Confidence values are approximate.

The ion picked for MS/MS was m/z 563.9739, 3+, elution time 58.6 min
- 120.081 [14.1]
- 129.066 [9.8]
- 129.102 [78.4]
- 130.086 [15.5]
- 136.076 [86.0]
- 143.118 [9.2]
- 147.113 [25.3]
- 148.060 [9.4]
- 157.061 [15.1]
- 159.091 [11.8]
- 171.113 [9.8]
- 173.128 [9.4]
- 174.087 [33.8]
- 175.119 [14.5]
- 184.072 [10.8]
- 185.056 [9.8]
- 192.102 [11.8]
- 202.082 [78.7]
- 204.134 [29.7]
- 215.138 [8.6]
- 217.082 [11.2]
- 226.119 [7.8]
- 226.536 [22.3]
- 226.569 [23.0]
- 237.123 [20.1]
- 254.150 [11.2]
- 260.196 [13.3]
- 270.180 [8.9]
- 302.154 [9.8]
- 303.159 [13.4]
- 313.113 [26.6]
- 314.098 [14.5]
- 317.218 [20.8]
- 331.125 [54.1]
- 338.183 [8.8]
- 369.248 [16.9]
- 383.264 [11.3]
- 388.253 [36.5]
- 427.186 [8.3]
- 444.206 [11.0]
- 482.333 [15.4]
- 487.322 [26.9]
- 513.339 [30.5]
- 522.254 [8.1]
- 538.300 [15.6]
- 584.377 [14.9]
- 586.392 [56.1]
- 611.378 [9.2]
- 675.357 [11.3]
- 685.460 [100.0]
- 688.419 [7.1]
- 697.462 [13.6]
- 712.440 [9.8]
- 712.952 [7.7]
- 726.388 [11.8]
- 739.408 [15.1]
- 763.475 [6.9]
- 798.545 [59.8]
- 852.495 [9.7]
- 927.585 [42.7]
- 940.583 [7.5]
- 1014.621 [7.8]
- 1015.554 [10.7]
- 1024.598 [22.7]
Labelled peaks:
m/z 175.119: y1+
m/z 538.300: y4+
m/z 675.357: y5+
m/z 338.183: y5++
m/z 739.408: b7+
m/z 852.495: b8+
m/z 1015.554: b9+
m/z 173.128: a2+
m/z 136.076: imm Y
Peptide call: TVLRPGDIYHYVTR
Estimated confidence: probable, 90%
Explained intensity: 13%
Bonds covered: 5 of 13
From protein: Aldose 1-epimerase (Ferpe_1907, H9UEL3)
Residues: 342-355
Stretches of unproven order: T1-D7, Y11-T13
Likely also present: NSEIVVVAIGK [z=2] - y1+ 147.113, b2+ 202.082, y2+ 204.134, y3+ 317.218, b3+ 331.125, y4+ 388.253, b4+ 444.206, y5+ 487.322, y6+ 586.392, y7+ 685.460, y8+ 798.545, y9+ 927.585, y10+ 1014.621

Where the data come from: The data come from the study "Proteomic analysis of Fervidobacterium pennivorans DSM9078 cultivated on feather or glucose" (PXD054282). The sample was obtained from Fervidobacterium pennivorans DSM 9078. The sample: strain: DSM 9078; genome: CP003260. Protease: trypsin. MS used: Orbitrap Exploris 480.